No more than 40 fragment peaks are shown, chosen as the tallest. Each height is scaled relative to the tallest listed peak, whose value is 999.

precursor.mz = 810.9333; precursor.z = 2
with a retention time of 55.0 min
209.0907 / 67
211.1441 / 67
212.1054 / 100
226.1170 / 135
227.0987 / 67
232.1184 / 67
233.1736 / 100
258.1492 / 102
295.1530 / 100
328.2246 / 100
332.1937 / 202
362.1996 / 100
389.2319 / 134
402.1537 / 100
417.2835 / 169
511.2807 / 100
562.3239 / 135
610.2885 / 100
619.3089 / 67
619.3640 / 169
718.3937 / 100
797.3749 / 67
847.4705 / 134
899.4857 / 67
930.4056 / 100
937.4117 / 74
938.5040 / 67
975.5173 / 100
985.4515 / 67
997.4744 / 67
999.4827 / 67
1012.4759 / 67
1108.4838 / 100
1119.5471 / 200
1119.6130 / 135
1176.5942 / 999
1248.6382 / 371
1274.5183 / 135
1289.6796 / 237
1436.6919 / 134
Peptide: IAFIGSGQEVGSLSQK (90%)
Modified residues: none | Monoisotopic mass: 1619.8519 Da | Precursor mass error: +0.1 ppm | Explained intensity: 29% | Bonds covered: 4 of 15 | Neutral mass: 1619.852 Da | Order taken from the database: I1-F3, G5-G7, Q8-G11, S12-K16
Peak assignments: y5 at 562.3239, y9 at 975.5173, y12 at 1176.5942, y13 at 1289.6796, y2-NH3 at 258.1492

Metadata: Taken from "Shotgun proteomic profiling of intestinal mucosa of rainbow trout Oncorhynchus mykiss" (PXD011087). Sample: Oncorhynchus mykiss. Digestion enzyme: trypsin. These spectra were measured on TripleTOF 5600.